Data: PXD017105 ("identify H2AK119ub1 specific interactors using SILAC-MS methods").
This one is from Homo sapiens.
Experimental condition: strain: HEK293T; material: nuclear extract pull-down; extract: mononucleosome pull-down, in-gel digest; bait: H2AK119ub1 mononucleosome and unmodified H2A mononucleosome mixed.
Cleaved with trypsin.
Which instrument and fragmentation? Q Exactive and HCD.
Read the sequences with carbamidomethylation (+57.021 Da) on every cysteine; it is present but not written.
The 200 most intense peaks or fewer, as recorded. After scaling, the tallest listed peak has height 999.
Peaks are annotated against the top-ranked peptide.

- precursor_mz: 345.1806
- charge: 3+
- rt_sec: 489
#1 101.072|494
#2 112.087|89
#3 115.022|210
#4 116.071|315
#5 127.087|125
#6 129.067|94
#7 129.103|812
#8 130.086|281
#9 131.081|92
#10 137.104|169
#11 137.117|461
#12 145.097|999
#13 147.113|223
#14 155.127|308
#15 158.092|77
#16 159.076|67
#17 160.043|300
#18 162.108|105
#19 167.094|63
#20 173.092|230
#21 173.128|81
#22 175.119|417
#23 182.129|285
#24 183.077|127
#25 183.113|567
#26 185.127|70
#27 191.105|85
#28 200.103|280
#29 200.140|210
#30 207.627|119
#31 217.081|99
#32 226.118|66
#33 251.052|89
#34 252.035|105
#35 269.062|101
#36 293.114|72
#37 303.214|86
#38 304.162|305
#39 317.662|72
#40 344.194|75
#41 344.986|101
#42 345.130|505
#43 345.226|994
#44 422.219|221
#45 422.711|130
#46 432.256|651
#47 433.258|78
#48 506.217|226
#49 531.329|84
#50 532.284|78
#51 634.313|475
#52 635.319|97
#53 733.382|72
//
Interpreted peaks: 147.113 (y1 +K) | 303.214 (y2 +R) | 432.256 (y3 +E) | 634.313 (y5 +SD) | 317.662 (y5^2) | 733.382 (y6 +V) | 173.092 (b2 +TA) | 129.103 (y1-H2O) | 130.086 (y1-NH3) | 207.627 (y3-H2O^2) | 422.219 (y7-H2O^2) | 422.711 (y7-NH3^2) | 145.097 (a2) | 101.072 (Q immonium) | 112.087 (R-NH3 immonium) | 433.258 (y3+i) | 635.319 (y5+i)
Sequences that fit:
1. TAQVSDERK, 0.99
Molecular formula: C41H72N14O17 | Share of listed intensity explained: 41% | Bond coverage: 6 of 8 | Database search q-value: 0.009 | Protein match: Replication factor C subunit 1 (RFC1, P35251) | Species: Homo sapiens | Stretches of unproven order: T1-A2, S5-D6